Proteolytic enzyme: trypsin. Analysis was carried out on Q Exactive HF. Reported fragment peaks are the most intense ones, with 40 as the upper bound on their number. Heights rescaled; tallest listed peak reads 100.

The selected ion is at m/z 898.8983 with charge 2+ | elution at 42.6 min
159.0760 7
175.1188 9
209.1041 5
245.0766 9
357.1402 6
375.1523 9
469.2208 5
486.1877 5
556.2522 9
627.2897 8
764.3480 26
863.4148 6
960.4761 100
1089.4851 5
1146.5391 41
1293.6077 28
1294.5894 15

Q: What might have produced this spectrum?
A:
  TGTDEFGEPVHASMYR [high]

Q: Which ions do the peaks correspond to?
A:
mz,ion
159.0760,b2
175.1188,y1
209.1041,int(HA)
245.0766,int(DE)
357.1402,b4-H2O
375.1523,b4
469.2208,y3
486.1877,b5-H2O
556.2522,y4
627.2897,y5
764.3480,y6
863.4148,y7
960.4761,y8
1146.5391,y10
1293.6077,y11